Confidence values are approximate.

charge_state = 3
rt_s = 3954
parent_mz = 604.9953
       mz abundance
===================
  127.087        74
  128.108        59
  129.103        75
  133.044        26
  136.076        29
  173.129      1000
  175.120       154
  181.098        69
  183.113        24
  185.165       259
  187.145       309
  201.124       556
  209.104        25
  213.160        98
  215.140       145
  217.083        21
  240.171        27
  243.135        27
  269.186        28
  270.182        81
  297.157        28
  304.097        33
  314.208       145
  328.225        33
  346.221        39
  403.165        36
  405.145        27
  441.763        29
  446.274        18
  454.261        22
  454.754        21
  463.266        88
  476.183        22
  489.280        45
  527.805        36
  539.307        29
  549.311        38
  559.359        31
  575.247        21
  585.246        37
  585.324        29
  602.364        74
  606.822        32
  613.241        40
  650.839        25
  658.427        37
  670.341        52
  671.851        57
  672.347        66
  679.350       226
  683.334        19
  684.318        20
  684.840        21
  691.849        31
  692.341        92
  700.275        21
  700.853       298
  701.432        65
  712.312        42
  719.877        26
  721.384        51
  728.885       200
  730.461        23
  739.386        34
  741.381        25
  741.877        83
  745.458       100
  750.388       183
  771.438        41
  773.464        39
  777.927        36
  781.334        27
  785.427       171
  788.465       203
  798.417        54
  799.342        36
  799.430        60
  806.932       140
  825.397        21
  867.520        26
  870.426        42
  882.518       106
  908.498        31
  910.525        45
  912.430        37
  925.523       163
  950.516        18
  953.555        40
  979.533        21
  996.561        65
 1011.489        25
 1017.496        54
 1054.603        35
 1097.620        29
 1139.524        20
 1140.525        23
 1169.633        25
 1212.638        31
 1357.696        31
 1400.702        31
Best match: TVIVGMDTAHSVLE[+57.0215]KR (0.40); or TVIVGMDTAHSVLEK[+57.0215]R (0.35); or something unlisted (0.25)
Localization is not certain.
Peak identities, taking the likeliest candidate: 173.129 is a2, 175.120 is y1, 183.113 is b2-H2O, 185.165 is int(VI-CO), 201.124 is b2, 209.104 is int(AH), 213.160 is int(VI), 217.083 is int(DT), 270.182 is int(IVG), 304.097 is int(GMD), 314.208 is b3, 403.165 is int(VGMD), 405.145 is int(GMDT), 454.261 is y7-H2O++, 454.754 is y7-NH3++, 463.266 is y7++, 489.280 is y3, 549.311 is y9++, 602.364 is y4, 606.822 is y10++, 672.347 is y11++, 691.849 is y12-H2O++, 692.341 is y12-NH3++, 700.853 is y12++, 701.432 is y5, 741.381 is y13-H2O++, 741.877 is y13-NH3++, 750.388 is y13++, 771.438 is y6-NH3, 788.465 is y6, 798.417 is y14-NH3++, 806.932 is y14++, 908.498 is y7-NH3, 925.523 is y7, 979.533 is y8-NH3, 996.561 is y8, 1097.620 is y9, 1212.638 is y10, 1400.702 is y12

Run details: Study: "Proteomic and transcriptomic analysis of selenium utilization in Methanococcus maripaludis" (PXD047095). Organism: Methanococcus maripaludis. Sample details: strain: JJ (DSM 2067); genome: CP026606; material: cells; medium: McSe medium. Proteins were digested with trypsin. The instrument in this experiment was Q Exactive; ions were fragmented by HCD.